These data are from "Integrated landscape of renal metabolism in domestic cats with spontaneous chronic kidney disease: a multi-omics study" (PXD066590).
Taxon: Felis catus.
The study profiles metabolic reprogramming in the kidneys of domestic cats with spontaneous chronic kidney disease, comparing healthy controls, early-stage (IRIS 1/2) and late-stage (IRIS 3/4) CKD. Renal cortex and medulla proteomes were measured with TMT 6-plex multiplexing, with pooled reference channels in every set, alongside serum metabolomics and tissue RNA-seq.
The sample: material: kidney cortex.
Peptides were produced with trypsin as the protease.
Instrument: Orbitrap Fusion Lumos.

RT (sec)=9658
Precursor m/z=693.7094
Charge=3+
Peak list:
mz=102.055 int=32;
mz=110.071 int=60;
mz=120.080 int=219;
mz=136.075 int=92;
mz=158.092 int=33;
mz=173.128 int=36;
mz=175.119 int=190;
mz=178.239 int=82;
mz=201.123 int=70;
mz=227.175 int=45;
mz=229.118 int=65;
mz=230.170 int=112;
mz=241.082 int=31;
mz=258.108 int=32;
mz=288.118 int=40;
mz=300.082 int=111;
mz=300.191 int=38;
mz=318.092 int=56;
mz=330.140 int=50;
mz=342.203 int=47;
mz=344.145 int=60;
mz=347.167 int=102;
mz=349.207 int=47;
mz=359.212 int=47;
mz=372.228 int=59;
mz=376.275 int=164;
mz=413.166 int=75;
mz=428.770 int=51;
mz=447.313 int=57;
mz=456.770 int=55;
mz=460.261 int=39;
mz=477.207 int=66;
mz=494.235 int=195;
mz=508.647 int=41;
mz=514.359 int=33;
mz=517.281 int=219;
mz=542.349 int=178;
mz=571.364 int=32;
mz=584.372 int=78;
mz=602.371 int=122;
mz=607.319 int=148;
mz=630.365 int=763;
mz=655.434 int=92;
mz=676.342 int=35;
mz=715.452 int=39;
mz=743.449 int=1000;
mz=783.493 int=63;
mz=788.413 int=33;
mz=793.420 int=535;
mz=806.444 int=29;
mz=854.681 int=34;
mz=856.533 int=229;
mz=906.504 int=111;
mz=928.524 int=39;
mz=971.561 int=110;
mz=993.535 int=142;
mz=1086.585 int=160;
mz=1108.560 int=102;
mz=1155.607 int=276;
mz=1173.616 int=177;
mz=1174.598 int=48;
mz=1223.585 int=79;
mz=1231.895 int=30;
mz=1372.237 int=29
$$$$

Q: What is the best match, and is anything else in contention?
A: [TMT6plex]-ETGLLLDDSLVSLFGN[Deamidated]R - 98%

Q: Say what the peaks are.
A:
mz,ion
102.055,Imm-E
120.080,Imm-F
158.092,y1-NH3
173.128,int(SL-CO)
175.119,y1
201.123,int(SL)
227.175,int(LL)
229.118,int(LD)
230.170,whole tag
300.082,int(DDS-H2O)
300.191,int(SLV)
318.092,int(DDS)
330.140,y3-NH3
342.203,int(LLD)
344.145,int(LDD)
347.167,y3
359.212,b1
460.261,b2
477.207,y4-NH3
494.235,y4
517.281,b3
602.371,a4
607.319,y5
630.365,b4
676.342,y6-H2O
715.452,a5
743.449,b5
793.420,y7
856.533,b6
906.504,y8
971.561,b7
993.535,y9
1086.585,b8
1108.560,y10
1155.607,b9-H2O
1173.616,b9
1223.585,y11

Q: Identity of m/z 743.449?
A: It is b5 at m/z 743.449: the first 5 residues (ETGLL), charge 1+.